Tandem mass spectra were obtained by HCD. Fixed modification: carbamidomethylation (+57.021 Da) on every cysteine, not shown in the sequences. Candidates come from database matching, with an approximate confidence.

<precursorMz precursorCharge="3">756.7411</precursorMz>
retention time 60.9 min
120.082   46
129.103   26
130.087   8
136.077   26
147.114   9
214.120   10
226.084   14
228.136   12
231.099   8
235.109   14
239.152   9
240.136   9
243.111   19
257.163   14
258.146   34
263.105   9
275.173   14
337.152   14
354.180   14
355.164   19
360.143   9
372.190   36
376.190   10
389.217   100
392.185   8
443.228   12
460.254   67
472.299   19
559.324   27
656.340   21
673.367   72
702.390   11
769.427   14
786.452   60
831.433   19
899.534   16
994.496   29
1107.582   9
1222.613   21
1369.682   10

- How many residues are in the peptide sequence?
  19 amino acid residues.

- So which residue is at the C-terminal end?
  Lysine, i.e. K.

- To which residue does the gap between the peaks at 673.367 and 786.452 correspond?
  The step is 113.085; leucine or isoleucine (L/I) has residue mass 113.084 and matches it.

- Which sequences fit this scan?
  * KLMVTEEYIDFLLNVANQK (0.99)

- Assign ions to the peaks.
  120.08 → immonium F
129.10 → y1-H2O
130.09 → y1-NH3
136.08 → immonium Y
147.11 → y1
214.12 → int. NV
228.14 → int. LN
231.10 → int. TE
235.11 → int. DF-CO
243.11 → int. NQ
257.16 → y2-H2O
258.15 → y2-NH3
263.11 → int. DF
275.17 → y2
360.14 → int. TEE
372.19 → y3-NH3
376.19 → int. IDF
389.22 → y3
392.19 → int. YID
443.23 → y4-NH3
460.25 → y4
472.30 → b4
559.32 → y5
656.34 → y6-NH3
673.37 → y6
702.39 → b6
769.43 → y7-NH3
786.45 → y7
831.43 → b7
899.53 → y8
994.50 → b8
1107.58 → b9
1222.61 → b10
1369.68 → b11

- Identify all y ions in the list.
  y1, y2, y3, y4, y5, y6, y7 and y8.

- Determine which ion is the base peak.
  Identity of m/z 389.217: y3 - the last 3 residues (NQK), charge 1+.